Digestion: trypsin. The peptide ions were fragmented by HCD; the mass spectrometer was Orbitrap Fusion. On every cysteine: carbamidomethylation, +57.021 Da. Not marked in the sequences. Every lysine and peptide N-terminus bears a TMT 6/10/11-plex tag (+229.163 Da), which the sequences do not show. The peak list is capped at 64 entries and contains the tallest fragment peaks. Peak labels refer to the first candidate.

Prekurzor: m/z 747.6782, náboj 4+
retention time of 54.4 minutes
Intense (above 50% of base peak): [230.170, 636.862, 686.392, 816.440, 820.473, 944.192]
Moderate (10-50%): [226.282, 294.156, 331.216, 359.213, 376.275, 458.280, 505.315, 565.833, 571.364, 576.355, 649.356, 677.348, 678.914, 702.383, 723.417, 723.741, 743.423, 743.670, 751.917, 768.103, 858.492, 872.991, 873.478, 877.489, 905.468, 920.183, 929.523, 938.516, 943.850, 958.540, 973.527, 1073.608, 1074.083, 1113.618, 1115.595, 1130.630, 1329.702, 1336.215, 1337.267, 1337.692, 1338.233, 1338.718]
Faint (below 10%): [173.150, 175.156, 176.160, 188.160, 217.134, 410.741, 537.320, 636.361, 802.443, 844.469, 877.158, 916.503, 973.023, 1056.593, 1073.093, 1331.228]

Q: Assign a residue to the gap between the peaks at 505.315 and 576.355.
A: They sit 71.040 apart, and that matches alanine (A) (residue mass 71.037).

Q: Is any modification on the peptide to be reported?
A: None.

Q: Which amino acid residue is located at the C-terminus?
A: K, that is, lysine.

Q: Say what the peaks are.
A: y1 +K at 376.275, y2 +E at 505.315, y3 +A at 576.355, y4 +F at 723.417, y5 +P at 820.473, y5++ at 410.741, y7++ +PR at 537.320, y8++ +G at 565.833, y10++ +LL at 678.914, y13++ +MVE at 858.492, y15++ +ND at 973.023, y16+++ +K at 768.103, y19+++ +VLD at 877.158, b1 +E at 359.213, b2 +V at 458.280, b3 +L at 571.364, b4 +D at 686.392, b7++ +KND at 636.862, b8++ +M at 702.383, b9++ +V at 751.917, b10++ +E at 816.440, b12++ +LL at 929.523, y7-NH3 at 1056.593, y8-NH3 at 1113.618, a1 at 331.216, intact tag at 230.170, y19+++ M+1 at 877.489, y15++ M+1 at 973.527

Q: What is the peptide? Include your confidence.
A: {"EVLDKNDMVELLGPRPFAEK": "99%"}